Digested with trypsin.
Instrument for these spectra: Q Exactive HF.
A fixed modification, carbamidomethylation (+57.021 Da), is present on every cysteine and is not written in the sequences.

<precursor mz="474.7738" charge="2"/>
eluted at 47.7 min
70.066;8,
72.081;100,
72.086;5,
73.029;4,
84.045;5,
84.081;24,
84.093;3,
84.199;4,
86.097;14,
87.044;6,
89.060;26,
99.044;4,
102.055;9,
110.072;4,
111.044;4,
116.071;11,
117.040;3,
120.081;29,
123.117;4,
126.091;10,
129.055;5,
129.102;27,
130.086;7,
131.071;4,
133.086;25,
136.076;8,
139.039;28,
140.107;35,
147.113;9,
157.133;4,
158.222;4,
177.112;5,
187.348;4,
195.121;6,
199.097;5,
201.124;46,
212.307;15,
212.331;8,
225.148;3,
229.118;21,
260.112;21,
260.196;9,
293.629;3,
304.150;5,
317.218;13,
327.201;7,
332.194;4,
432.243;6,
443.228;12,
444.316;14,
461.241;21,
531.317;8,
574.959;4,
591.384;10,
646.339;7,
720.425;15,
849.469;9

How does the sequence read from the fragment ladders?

For precursor m/z 474.7738 and charge 2+: neutral mass 947.533 Da.

y ions: C-terminus first, starting mass water plus a proton (19.018):
y1 147.113: +128.095 = K
y2 260.196: +113.083 = L/I
y ion 444.316: +184.120 = maybe A + L/I; order not shown
y ion 591.384: +147.068 = F
y ion 720.425: +129.041 = E
y ion 849.469: +129.044 = E
Between the last y ion and the whole peptide (MH+): 99.07 = V

What the steps support is VEEF[184.120]LK; they leave the rest open. Mass does not tell L from I, so L stands for either.

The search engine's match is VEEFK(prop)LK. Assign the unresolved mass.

The gap of 184.120 is K(prop), calculated 184.121.
The peptide's calculated mass is 947.533 Da.

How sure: 0.90
Peak identities: {"y1": 147.113, "y2": 260.196, "y3": 444.316, "y4": 591.384, "y5": 720.425, "y6": 849.469, "b2": 229.118, "y1-H2O": 129.102, "y1-NH3": 130.086, "a2": 201.124, "internal-EFK(prop)-H2O": 443.228, "internal-EFK(prop)": 461.241, "imm(V)": 72.081, "imm(E-H2O)": 84.045, "imm(K-NH3)": 84.081, "imm(L/I)": 86.097, "imm(E)": 102.055, "imm(F)": 120.081}